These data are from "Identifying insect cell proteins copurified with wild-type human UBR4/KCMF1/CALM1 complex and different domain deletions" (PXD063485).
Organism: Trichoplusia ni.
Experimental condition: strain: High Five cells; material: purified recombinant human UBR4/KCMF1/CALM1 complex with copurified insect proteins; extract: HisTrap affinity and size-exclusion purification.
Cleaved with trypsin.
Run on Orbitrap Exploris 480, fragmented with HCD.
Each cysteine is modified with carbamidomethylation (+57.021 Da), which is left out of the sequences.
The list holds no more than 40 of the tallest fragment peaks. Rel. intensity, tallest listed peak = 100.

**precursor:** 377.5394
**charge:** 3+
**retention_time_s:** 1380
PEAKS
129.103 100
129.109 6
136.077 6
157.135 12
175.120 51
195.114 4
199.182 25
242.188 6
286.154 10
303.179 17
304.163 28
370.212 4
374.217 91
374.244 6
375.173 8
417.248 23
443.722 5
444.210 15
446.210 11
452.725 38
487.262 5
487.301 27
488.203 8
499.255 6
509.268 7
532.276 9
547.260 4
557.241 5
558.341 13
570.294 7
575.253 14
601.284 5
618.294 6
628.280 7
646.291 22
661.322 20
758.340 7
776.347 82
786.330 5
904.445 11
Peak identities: y1 +R (175.120), y2 +E (304.163), y3 +I (417.248), y4 +D (532.276), y5 +E (661.322), y6 +D (776.347), y7 +K (904.445), y7++ (452.725), y8++ +I (509.268), y2-H2O (286.154), y6-H2O (758.340), y7-H2O++ (443.722), y7-NH3++ (444.210), a2 (199.182), int. IK (242.188), int. KDED (488.203)
Suggested sequence: LIKDEDIER (99%)
Modifications: none | Elemental formula: C48H83N13O18 | Precursor mass error: -1.4 ppm | Share of listed intensity explained: 47% | Cleavages seen: 8 of 8 | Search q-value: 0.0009 | From protein: Transcription elongation factor SPT6 (LOC113502227, A0A7E5WFP0) | Protein positions: 436-444 | Protein's organism: Trichoplusia ni | Residues whose order the peaks leave open: none